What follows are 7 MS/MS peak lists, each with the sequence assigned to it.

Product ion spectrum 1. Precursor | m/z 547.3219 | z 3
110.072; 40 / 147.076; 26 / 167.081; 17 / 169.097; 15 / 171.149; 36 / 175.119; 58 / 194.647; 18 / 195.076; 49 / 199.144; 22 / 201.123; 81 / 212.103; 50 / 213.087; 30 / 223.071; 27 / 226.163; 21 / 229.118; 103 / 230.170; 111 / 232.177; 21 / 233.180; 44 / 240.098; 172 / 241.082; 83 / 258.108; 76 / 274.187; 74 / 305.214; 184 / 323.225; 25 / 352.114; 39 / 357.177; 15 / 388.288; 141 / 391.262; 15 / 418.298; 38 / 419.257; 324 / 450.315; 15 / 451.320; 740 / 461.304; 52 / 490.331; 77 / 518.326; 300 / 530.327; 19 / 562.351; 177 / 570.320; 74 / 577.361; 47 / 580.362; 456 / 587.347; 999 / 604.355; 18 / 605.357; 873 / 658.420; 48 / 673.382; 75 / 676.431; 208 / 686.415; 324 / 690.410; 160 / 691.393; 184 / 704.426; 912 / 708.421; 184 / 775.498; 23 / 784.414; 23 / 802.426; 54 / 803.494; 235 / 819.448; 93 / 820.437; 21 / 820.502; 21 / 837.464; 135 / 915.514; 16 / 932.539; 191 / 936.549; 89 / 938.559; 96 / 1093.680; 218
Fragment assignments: y_1 +K(+304.21) = 451.320; y_1 2+ = 226.163; y_2 +E = 580.362; y_3 +Q = 708.421; y_4 +E = 837.464; b_1 +(+304.21)-N = 419.257; b_2 +V = 518.326; b_3 +S = 605.357; b_4 +V = 704.426; b_5 +V = 803.494; b_6 +E = 932.539; y_2-H2O = 562.351; y_3-H2O = 690.410; y_3-NH3 = 691.393; y_4-H2O = 819.448; y_4-NH3 = 820.437; b_3-H2O = 587.347; b_4-H2O = 686.415; b_6-NH3 = 915.514; a_1 = 391.262; a_2 = 490.331; a_3 = 577.361; a_4 = 676.431; a_5 = 775.498; int(VV-CO) = 171.149; int(VV) = 199.144; int(VE-CO) = 201.123; int(VE) = 229.118; int(EQ-H2O) = 240.098; int(EQ) = 258.108; int(VEQ) = 357.177; intact tag = 305.214
Potential peptides:
1. (+304.21)-NVSVVEQEK(+304.21) (prob. 0.99)
Mods: a TMTpro tag on the N-terminus and a TMTpro tag on K9 | Chemical formula: C59[13C]14H124N14[15N]4O23 | Mass error: +0.1 ppm | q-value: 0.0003 | Protein's organism: Python bivittatus | Measured neutral mass: 1638.944 Da

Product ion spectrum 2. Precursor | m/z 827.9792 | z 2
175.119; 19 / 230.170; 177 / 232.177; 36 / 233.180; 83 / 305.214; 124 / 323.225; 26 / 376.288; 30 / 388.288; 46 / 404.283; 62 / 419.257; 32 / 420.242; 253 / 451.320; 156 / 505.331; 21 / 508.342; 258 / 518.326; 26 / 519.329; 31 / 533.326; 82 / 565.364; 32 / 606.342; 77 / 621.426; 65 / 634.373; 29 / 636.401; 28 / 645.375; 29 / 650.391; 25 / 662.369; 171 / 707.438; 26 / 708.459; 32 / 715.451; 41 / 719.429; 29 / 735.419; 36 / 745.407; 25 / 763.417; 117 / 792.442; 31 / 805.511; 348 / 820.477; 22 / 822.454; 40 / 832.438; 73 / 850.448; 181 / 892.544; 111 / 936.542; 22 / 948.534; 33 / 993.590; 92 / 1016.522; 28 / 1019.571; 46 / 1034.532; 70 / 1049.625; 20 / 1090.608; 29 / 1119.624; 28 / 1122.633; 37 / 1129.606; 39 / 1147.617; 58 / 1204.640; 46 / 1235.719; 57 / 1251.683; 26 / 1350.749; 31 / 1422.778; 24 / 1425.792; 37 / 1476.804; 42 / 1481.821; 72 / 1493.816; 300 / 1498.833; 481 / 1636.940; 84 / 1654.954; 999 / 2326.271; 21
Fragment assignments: y_1 +K(+304.21) = 451.320; y_2 +G = 508.342; y_3 +I = 621.426; y_4 +S = 708.459; y_5 +P = 805.511; y_6 +S = 892.544; y_7 +T = 993.590; y_8 +E = 1122.633; y_9 +L = 1235.719; b_1 +(+304.21)-D = 420.242; b_2 +L = 533.326; b_3 +E = 662.369; b_4 +T = 763.417; b_5 +S = 850.448; b_7 +PS = 1034.532; b_8 +I = 1147.617; b_9 +G = 1204.640; b_4-H2O = 745.407; b_5-H2O = 832.438; b_7-H2O = 1016.522; b_8-H2O = 1129.606; a_2 = 505.331; a_3 = 634.373; a_4 = 735.419; a_5 = 822.454; a_8 = 1119.624; p = 1654.954; intact tag = 305.214
Potential peptides:
1. (+304.21)-DLETSPSIGK(+304.21) (prob. 0.99)
Mods: a TMTpro tag on the N-terminus and a TMTpro tag on K10 | Chemical formula: C60[13C]14H125N13[15N]4O24 | Mass error: +0.2 ppm | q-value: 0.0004 | Protein's organism: Python bivittatus | Measured neutral mass: 1653.944 Da

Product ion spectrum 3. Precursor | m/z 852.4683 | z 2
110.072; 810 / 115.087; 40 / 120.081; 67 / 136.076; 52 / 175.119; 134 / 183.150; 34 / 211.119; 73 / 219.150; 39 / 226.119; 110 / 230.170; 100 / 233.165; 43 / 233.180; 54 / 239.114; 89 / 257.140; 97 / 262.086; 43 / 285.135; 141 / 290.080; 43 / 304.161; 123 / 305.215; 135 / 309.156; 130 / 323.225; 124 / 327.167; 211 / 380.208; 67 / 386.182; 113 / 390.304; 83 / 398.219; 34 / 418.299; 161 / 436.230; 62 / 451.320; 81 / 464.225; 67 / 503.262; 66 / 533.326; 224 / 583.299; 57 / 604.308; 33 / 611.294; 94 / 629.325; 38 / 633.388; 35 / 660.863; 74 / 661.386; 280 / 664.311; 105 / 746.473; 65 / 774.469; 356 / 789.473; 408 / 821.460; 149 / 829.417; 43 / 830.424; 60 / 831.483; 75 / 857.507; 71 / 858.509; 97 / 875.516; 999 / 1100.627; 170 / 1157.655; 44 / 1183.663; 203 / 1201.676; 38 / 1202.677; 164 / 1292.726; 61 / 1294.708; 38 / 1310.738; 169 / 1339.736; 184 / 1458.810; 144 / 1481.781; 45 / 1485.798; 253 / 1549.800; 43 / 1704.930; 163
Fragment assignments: y_4 = 503.262; y_5 +T = 604.308; y_7 +PQ = 829.417; b_1 +(+304.21)-L = 418.299; b_2 +D = 533.326; b_3 +Q = 661.386; b_4 +I = 774.469; b_5 +T = 875.516; b_7 +PQ = 1100.627; b_8 +T = 1201.676; b_10 +HF = 1485.798; b_5-H2O = 857.507; b_8-H2O = 1183.663; b_9-H2O 2+ = 660.863; a_1 = 390.304; a_3 = 633.388; a_4 = 746.473; int(TH-CO) = 211.119; int(PQ) = 226.119; int(TH) = 239.114; int(HF-CO) = 257.140; int(HF) = 285.135; int(TPQ-H2O) = 309.156; int(TPQ) = 327.167; int(THF) = 386.182; int(HFI) = 398.219; int(PQTH) = 464.225; int(PQTHF) = 611.294; immonium H = 110.072; immonium F = 120.081; intact tag = 305.215
Potential peptides:
1. (+304.21)-LDQITPQTHFIS (prob. 0.99)
Mods: a TMTpro tag on the N-terminus | Chemical formula: C71[13C]7H123N17[15N]2O23 | Mass error: +0.3 ppm | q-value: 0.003 | Protein's organism: Python bivittatus | Measured neutral mass: 1702.922 Da

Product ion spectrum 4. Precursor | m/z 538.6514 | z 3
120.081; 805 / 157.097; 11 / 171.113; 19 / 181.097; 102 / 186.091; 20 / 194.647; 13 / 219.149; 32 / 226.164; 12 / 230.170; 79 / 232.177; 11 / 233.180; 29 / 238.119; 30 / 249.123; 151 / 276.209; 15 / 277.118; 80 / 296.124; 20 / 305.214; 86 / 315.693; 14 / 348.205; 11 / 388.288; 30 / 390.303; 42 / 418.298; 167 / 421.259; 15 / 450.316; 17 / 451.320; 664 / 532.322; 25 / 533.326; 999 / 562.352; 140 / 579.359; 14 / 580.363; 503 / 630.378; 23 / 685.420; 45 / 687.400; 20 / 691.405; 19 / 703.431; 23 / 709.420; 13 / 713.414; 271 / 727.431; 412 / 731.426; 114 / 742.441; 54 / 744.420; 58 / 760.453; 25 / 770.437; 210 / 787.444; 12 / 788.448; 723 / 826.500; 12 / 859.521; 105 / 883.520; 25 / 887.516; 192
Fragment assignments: y_1 +K(+304.21) = 451.320; y_1 2+ = 226.164; y_2 +E = 580.363; y_3 +F = 727.431; y_4 +V = 826.500; y_5 +G = 883.520; b_1 +(+304.21)-L = 418.298; b_2 +D = 533.326; b_3 +P = 630.378; b_4 +T = 731.426; b_5 +G = 788.448; b_6 +V = 887.516; y_2-H2O = 562.352; y_3-H2O = 709.420; b_4-H2O = 713.414; b_5-H2O = 770.437; a_1 = 390.303; a_4 = 703.431; a_5 = 760.453; a_6 = 859.521; int(GV) = 157.097; int(FE-CO) = 249.123; int(FE) = 277.118; immonium F = 120.081; intact tag = 305.214
Potential peptides:
1. (+304.21)-LDPTGVFEK(+304.21) (prob. 0.99)
Mods: a TMTpro tag on the N-terminus and a TMTpro tag on K9 | Chemical formula: C62[13C]14H122N12[15N]4O21 | Mass error: +0.1 ppm | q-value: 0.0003 | Protein's organism: Python bivittatus | Measured neutral mass: 1612.932 Da

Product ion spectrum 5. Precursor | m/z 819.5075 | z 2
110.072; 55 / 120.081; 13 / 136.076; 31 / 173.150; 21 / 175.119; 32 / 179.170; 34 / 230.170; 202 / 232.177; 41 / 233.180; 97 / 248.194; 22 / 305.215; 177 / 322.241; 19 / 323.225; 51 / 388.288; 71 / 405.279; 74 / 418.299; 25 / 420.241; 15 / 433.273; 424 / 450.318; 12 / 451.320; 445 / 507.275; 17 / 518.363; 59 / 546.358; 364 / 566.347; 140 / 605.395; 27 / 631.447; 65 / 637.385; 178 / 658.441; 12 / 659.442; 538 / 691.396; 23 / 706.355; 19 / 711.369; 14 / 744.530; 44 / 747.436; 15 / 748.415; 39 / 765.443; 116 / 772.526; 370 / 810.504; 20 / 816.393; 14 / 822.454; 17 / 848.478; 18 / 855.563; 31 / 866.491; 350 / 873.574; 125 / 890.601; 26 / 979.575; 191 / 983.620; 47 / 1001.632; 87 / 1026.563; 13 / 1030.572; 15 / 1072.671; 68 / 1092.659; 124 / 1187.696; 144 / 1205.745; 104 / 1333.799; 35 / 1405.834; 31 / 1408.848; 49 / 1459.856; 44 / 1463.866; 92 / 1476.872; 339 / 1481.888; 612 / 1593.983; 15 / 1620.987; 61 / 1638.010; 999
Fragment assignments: y_1 +K(+304.21) = 451.320; y_2 +D = 566.347; y_3 +A = 637.385; y_4 +Q = 765.443; y_5 +T = 866.491; y_6 +I = 979.575; y_7 +L = 1092.659; y_8 +L = 1205.745; b_1 +(+304.21)-Q = 433.273; b_2 +L = 546.358; b_3 +L = 659.442; b_4 +I = 772.526; b_5 +T = 873.574; b_6 +Q = 1001.632; b_7 +A = 1072.671; b_8 +D = 1187.696; y_4-H2O = 747.436; y_4-NH3 = 748.415; y_5-H2O = 848.478; b_5-H2O = 855.563; b_6-H2O = 983.620; a_1 = 405.279; a_2 = 518.363; a_3 = 631.447; a_4 = 744.530; p-H2O 2+ = 810.504; p = 1638.010; intact tag = 305.215
Potential peptides:
1. (+304.21)-QLLITQADK(+304.21) (prob. 0.99)
Mods: a TMTpro tag on the N-terminus and a TMTpro tag on K9 | Chemical formula: C61[13C]14H130N14[15N]4O21 | Mass error: -0.3 ppm | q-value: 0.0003 | Protein's organism: Python bivittatus | Measured neutral mass: 1637.000 Da

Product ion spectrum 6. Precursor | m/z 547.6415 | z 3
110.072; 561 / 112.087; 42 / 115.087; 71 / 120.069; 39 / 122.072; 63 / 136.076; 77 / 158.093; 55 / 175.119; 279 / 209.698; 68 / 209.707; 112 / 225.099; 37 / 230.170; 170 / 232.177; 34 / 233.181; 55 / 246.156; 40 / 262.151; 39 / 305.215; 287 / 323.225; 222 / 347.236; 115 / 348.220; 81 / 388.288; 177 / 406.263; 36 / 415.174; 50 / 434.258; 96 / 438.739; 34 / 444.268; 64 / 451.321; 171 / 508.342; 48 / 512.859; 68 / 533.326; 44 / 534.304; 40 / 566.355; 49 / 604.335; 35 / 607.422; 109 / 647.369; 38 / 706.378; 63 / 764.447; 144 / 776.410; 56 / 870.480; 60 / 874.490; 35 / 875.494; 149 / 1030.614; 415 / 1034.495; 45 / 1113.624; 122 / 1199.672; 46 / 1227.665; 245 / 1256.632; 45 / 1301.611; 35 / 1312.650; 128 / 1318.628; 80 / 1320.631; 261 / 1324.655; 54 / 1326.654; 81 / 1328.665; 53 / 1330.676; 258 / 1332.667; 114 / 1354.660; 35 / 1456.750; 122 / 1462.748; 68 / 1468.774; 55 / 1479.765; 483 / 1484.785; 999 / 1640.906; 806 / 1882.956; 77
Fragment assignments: y_1 +R = 175.119; y_2 +K(+304.21) = 607.422; y_7 2+ = 604.335; b_1 +(+304.21)-E = 434.258; b_2 +V = 533.326; b_3 +N = 647.369; b_4 +E = 776.410; b_6 +EE = 1034.495; y_1-NH3 = 158.093; a_1 = 406.263; p = 1640.906; immonium R-NH3 = 112.087; intact tag = 305.215
Potential peptides:
1. (+304.21)-EVNEEEK(+304.21)R (prob. 0.90)
Mods: a TMTpro tag on the N-terminus and a TMTpro tag on K7 | Chemical formula: C57[13C]14H119N15[15N]4O24 | Mass error: +0.0 ppm | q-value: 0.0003 | Protein's organism: Python bivittatus | Measured neutral mass: 1639.903 Da

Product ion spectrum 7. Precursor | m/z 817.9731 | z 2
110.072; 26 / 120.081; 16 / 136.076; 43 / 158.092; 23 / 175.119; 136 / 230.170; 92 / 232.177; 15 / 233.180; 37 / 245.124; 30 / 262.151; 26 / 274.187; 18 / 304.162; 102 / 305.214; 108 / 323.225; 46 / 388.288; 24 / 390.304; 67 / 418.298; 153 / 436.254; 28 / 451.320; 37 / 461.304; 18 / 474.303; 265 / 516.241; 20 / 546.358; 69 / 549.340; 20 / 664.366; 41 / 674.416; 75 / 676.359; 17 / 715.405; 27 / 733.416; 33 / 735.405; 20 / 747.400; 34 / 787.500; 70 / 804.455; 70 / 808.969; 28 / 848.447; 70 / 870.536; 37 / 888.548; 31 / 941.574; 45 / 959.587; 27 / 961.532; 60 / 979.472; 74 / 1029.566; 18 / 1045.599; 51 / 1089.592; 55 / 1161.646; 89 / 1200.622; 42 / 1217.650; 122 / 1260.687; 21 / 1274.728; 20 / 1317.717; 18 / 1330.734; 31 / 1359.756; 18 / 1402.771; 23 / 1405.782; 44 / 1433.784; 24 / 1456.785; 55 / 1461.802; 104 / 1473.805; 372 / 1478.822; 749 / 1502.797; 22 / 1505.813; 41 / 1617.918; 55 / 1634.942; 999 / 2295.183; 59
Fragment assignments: y_1 +R = 175.119; y_2 +S = 262.151; y_4 +LV = 474.303; y_6 +SD = 676.359; y_7 +A = 747.400; y_8 +T = 848.447; y_9 +L = 961.532; y_10 +Q = 1089.592; y_11 +Q = 1217.650; b_1 +(+304.21)-L = 418.298; b_2 +Q = 546.358; b_3 +Q = 674.416; b_4 +L = 787.500; b_5 +T = 888.548; b_6 +A = 959.587; b_8 +SD = 1161.646; b_9 +L = 1274.728; y_1-NH3 = 158.092; y_2-NH3 = 245.124; y_11-NH3 = 1200.622; b_5-H2O = 870.536; b_6-H2O = 941.574; a_1 = 390.304; p-H2O 2+ = 808.969; p = 1634.942; intact tag = 305.214
Potential peptides:
1. (+304.21)-LQQLTASDLVSR (prob. 0.99)
Mods: a TMTpro tag on the N-terminus | Chemical formula: C64[13C]7H124N18[15N]2O23 | Mass error: -0.4 ppm | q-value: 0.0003 | Protein's organism: Python bivittatus | Measured neutral mass: 1633.932 Da

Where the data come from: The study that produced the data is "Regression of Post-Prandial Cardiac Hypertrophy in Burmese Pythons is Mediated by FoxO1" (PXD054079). organism=Python bivittatus. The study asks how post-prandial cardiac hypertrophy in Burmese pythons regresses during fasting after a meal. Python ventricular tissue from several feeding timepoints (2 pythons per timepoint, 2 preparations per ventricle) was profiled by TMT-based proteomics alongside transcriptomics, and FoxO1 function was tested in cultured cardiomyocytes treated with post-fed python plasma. The proteins had been digested by trypsin. What were the spectra measured on? Q Exactive HF-X. Processing: isotope clusters collapsed and converted to charge 1; other peaks left as measured.